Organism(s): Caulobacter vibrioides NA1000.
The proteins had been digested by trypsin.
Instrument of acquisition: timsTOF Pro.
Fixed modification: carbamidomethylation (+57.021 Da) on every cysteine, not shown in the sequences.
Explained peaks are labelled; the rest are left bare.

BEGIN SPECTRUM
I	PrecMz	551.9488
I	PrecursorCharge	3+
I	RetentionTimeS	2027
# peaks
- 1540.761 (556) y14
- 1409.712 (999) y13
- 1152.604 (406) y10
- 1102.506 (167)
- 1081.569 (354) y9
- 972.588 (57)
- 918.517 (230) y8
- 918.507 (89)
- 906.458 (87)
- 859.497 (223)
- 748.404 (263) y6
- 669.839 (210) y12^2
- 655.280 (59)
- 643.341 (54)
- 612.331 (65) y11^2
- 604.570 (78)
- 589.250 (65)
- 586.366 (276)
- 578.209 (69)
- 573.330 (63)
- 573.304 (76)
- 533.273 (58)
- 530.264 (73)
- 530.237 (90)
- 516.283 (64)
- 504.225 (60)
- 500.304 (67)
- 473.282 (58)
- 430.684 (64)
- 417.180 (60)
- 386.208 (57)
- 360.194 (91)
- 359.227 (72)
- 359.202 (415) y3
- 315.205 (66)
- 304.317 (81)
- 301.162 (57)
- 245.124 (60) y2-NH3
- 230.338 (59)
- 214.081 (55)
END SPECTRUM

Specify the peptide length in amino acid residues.
15 residues.

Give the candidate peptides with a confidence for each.
IMADAAYGIFNKPSR
Reliability: 0.99

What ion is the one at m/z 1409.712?
mz=1409.712; ion=y13; description=the last 13 residues (ADAAYGIFNKPSR), charge 1+